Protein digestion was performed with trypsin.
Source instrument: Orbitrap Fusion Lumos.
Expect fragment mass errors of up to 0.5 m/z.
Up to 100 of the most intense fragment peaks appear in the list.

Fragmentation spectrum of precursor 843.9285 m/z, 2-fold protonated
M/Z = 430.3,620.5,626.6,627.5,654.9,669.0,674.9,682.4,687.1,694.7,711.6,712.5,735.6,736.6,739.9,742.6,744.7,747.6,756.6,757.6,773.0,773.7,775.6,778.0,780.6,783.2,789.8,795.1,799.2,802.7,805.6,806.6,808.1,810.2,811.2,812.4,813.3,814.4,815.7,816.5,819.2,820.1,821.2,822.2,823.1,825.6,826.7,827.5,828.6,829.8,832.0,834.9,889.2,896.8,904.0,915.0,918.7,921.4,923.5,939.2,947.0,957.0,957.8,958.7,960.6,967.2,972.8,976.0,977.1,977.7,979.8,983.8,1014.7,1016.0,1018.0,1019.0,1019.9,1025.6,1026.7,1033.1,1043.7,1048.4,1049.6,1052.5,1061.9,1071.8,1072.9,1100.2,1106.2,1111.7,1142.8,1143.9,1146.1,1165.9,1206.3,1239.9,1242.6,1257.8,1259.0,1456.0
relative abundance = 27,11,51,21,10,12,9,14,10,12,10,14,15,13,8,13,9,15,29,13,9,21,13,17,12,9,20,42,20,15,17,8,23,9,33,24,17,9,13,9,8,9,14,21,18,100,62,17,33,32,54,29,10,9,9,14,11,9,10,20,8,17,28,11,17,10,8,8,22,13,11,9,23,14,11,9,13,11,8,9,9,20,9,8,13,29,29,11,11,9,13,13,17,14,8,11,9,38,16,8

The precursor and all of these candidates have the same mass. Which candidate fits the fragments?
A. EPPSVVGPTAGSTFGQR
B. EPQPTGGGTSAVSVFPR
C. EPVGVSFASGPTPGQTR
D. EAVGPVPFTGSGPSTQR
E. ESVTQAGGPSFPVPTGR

E = ESVTQAGGPSFPVPTGR.

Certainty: very high, 99%
Matched peaks:
626.6,y6
627.5,y6 M+1
756.6,y7-NH3
757.6,y7-NH3 M+1
773.7,y7
957.8,y9
958.7,y9 M+1
1014.7,y10
1071.8,y11
1142.8,y12
1257.8,b13
1259.0,b13 M+1
1456.0,b15